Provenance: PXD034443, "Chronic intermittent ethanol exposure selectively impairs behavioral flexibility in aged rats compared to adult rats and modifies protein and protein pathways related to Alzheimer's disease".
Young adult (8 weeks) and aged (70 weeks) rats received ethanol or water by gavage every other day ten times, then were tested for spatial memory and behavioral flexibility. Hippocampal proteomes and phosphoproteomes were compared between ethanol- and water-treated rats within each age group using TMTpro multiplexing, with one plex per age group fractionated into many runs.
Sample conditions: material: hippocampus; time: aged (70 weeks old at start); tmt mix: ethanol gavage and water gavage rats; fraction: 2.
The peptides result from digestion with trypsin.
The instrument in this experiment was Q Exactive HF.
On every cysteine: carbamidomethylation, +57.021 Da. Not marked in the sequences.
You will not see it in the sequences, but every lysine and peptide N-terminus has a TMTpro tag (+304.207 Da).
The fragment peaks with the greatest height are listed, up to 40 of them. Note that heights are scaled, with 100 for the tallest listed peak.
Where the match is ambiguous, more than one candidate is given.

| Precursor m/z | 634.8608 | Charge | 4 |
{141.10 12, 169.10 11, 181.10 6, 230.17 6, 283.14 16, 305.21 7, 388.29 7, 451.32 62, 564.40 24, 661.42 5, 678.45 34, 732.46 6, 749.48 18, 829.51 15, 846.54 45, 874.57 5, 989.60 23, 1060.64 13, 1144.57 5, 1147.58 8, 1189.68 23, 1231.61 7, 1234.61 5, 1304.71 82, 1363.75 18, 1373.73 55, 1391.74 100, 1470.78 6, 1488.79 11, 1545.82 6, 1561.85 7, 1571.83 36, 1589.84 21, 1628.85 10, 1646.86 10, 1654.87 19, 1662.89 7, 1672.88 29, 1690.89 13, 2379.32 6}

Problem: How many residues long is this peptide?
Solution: Residue count: 15.

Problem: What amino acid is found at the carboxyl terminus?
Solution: It is lysine (K).

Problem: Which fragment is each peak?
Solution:
451.32	y1 +K
564.40	y2 +L
678.45	y3 +N
749.48	y4 +A
846.54	y5 +P
874.57	b2 +HK
989.60	b3 +D
1060.64	b4 +A
1189.68	b5 +E
1304.71	b6 +N[Deamidated]
1391.74	b7 +S
1488.79	b8 +P
1589.84	b9 +T
1690.89	b10 +T
661.42	y3-NH3
732.46	y4-NH3
829.51	y5-NH3
1373.73	b7-H2O
1470.78	b8-H2O
1571.83	b9-H2O
1672.88	b10-H2O
1363.75	a7
1561.85	a9
1662.89	a10
141.10	PA-CO internal
169.10	PA internal
283.14	PAN internal
305.21	cleaved tag

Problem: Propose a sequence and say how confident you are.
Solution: HKDAEN[Deamidated]SPTTPANLK (0.99)

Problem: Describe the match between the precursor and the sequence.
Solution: theoretical_mz=634.8601; error=+1.0 ppm.